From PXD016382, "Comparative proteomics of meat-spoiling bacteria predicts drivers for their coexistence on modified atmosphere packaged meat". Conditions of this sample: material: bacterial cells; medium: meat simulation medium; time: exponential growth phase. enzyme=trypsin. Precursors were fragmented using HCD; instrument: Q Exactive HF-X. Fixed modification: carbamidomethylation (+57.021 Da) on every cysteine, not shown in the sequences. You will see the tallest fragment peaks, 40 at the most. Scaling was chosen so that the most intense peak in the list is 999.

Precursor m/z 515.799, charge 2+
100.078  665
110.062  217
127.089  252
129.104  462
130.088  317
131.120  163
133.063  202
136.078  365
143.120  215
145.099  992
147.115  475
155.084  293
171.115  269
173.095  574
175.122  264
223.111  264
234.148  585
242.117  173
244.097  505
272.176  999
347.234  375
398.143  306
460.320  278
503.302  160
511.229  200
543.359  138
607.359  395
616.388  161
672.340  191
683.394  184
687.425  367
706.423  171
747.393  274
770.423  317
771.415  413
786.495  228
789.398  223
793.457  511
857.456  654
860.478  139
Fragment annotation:
* 175.12 = y1
* 272.18 = y2
* 747.39 = y6
* 860.48 = y7
* 171.12 = b2
* 683.39 = y6-CH4SO
* 143.12 = a2
Assignment: VALSM(ox)IQPR
ID confidence: 0.80
Could also be: DQVAITAGVR with an M+1 precursor [0.05]
Another precursor seems to contribute: ATSYM(ox)ILSK/2 at m/z 515.28, with y1 147.12, b2 173.10, y2 234.15, y3 347.23, y4 460.32, y5 607.36, y6 770.42, y7 857.46